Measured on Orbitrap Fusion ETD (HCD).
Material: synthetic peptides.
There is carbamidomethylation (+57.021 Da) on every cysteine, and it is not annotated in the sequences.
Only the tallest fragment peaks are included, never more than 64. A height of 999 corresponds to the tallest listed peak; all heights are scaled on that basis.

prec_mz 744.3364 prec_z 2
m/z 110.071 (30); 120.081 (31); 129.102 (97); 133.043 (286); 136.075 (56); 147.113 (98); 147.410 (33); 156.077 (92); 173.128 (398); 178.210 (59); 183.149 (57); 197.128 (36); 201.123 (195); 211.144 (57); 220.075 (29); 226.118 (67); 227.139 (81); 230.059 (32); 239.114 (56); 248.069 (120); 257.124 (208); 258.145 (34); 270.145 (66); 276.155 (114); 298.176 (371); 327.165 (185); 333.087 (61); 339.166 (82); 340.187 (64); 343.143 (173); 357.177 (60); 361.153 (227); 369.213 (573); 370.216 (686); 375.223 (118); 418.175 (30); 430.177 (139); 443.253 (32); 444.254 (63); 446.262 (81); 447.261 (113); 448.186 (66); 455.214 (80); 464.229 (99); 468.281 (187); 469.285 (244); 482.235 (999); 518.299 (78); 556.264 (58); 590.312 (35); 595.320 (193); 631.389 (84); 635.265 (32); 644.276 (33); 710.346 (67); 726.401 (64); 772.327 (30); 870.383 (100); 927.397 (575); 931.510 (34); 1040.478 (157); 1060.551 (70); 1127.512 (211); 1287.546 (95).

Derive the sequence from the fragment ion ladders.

The neutral mass of the precursor (m/z 744.3364, 2+) is 1486.658 Da.

y ladder as read from the C-terminus, with water plus a proton (19.018) as the base:
y1 156.077: +137.059 = H
y2 257.124: +101.047 = T
y4 482.235: +225.111 = maybe P + Q; order not shown
y5 595.320: +113.085 = L/I
y6 710.346: +115.026 = D
y7 870.383: +160.037 = C(+57.02)
y8 927.397: +57.014 = G
y9 1040.478: +113.081 = L/I
y10 1127.512: +87.034 = S
y11 1287.546: +160.034 = C(+57.02)
Delta (MH+ - last y): 200.12 = maybe L/I + S, or T + V; order not shown

b series, N-terminal end first, starting from the mass of a proton (1.007):
b2 201.123: +200.116 = maybe L/I + S, or T + V; order not shown
b3 361.153: +160.030 = C(+57.02)
b4 448.186: +87.033 = S

The steps fix [200.116 Da]CSLGCDL[225.111 Da]TH, where a mass stands for residues that they leave open. Mass does not tell L from I, so L stands for either.

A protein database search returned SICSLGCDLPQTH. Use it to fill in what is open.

200.116: SI, 200.116 by calculation
225.111: PQ, 225.111 by calculation
Whole peptide: calculated 1486.654 Da, measured 1486.658.

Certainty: 0.99
Peak identities: 482.235 -> y4 | 927.397 -> y8 | 173.128 -> a2 | 133.043 -> immonium C(cam) | 361.153 -> b3 | 1127.512 -> y10 | 257.124 -> y2 | 201.123 -> b2 | 595.320 -> y5 | 327.165 -> internal PQT | 343.143 -> b3-18 | 1040.478 -> y9 | 430.177 -> b4-18 | 248.069 -> internal CS | 870.383 -> y7 | 464.229 -> y4-18 | 1287.546 -> y11 | 156.077 -> y1 | 226.118 -> internal PQ | 710.346 -> y6 | 448.186 -> b4 | 333.087 -> internal GCD | 211.144 -> internal LP | 183.149 -> internal LP-28 | 239.114 -> y2-18 | 258.145 -> internal SLG | 644.276 -> y11(2+) | 635.265 -> y11-18(2+) | 230.059 -> internal CS-18 | 110.071 -> immonium H | 418.175 -> internal CSLG | 220.075 -> internal CS-28